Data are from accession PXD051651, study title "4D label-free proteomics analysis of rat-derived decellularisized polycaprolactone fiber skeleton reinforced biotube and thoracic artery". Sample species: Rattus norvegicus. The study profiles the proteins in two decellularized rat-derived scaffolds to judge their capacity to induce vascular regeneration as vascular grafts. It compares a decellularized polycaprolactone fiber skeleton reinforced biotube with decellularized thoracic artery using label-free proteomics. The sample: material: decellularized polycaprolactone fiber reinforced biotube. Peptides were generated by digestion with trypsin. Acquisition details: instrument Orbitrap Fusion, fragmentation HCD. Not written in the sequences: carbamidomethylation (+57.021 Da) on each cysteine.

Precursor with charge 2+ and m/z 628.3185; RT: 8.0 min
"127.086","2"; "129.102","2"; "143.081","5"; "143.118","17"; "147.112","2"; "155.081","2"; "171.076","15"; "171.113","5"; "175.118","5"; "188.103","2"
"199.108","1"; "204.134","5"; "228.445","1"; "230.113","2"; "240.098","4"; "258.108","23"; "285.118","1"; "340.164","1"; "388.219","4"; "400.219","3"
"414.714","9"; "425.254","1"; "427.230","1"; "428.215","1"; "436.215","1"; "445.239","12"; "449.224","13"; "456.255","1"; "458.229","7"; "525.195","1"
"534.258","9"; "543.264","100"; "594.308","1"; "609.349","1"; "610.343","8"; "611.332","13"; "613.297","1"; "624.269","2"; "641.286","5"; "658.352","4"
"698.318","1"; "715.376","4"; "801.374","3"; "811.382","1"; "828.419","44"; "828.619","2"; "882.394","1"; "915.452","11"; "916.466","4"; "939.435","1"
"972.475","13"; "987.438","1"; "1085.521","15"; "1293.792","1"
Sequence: GLP[Oxidation]GSP[Oxidation]GNVGP[Oxidation]AGK (0.75)
Fragment ions:
  129.10 y1-H2O
  143.08 int. P[Oxidation]G-CO
  143.12 a2
  147.11 y1
  171.08 int. P[Oxidation]G
  171.11 b2
  204.13 y2
  240.10 int. P[Oxidation]GS-H2O
  258.11 int. P[Oxidation]GS
  285.12 int. P[Oxidation]GN
  388.22 y4
  400.22 a5
  414.71 y9(2+)
  428.22 b5
  445.24 y5
  449.22 y10-H2O(2+)
  458.23 y10(2+)
  534.26 y12-H2O(2+)
  543.26 y12(2+)
  658.35 y7
  715.38 y8
  828.42 y9
  915.45 y10
  972.48 y11
  1085.52 y12